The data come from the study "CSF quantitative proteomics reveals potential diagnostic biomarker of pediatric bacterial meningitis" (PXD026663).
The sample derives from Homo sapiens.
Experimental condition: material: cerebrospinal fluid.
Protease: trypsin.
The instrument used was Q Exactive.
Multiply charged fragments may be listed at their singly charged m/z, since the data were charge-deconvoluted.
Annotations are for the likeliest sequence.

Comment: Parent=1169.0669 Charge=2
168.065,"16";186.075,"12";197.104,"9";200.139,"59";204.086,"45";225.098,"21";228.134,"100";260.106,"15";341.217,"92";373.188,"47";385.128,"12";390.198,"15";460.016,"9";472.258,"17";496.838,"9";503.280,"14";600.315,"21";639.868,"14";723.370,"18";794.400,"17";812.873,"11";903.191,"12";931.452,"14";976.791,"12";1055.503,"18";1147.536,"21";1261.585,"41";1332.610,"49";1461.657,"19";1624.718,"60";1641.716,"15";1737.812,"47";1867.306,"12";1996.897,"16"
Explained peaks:
228.13  b2
341.22  b3
1624.72  y14
200.14  a2
1332.61  y12
373.19  int(LMQ)
1737.81  y15
1261.59  y11
1147.54  y10
600.32  b5
1461.66  y13
723.37  y6
1055.50  y18^2
794.40  y7
472.26  b4
1996.90  y17
260.11  int(MQ)
390.20  y3
931.45  y8
503.28  y4
812.87  y14^2
Call: NILMQLYEANSEHAGYLNEK
P(correct): 99%
Close rivals: -
Mods: none
Theoretical neutral mass: 2336.1107 Da
Error: +3.7 ppm
Share of listed intensity explained: 78%
Bond coverage: 14 of 19
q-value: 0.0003
Protein: SPARC-like protein 1 (SPARCL1, Q14515)
Protein positions: 533-552
Measured neutral mass: 2336.119 Da
Order taken from the database: N1-I2, S11-E12, G15-Y16, N18-K20